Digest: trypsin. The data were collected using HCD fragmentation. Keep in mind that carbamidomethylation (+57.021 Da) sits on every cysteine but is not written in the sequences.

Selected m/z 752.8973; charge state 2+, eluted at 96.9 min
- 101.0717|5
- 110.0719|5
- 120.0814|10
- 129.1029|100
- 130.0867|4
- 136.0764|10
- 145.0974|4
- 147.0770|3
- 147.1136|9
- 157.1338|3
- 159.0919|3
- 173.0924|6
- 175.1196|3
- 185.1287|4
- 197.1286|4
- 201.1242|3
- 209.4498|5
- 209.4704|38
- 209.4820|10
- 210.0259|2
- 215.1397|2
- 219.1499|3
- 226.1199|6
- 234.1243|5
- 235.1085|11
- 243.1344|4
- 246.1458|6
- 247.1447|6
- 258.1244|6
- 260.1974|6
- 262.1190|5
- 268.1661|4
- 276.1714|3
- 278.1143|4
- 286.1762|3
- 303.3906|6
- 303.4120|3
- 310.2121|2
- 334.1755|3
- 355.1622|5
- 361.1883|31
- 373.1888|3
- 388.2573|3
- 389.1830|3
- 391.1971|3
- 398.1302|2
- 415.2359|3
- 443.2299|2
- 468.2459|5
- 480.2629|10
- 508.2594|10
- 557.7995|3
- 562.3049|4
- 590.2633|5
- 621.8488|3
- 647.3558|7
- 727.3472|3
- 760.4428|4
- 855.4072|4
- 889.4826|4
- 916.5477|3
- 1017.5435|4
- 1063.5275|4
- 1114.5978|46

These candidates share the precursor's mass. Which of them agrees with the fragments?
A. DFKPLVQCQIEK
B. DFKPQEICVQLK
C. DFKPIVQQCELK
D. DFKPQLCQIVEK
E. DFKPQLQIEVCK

DFKPQEICVQLK, choice B. Matched ions (b and y): 6 for A, 11 for B, 7 for C, 7 for D and 7 for E.

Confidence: secure
Fragment annotation: 101.0717 immonium Q, 120.0814 immonium F, 129.1029 y1-H2O, 130.0867 y1-NH3, 147.1136 y1, 235.1085 a2, 260.1974 y2, 355.1622 PQE internal, 373.1888 b3-H2O, 388.2573 y3, 391.1971 b3, 468.2459 PQEI internal, 557.7995 y9^2, 621.8488 y10^2, 647.3558 y5, 727.3472 b6-H2O, 760.4428 y6, 889.4826 y7, 1017.5435 y8, 1114.5978 y9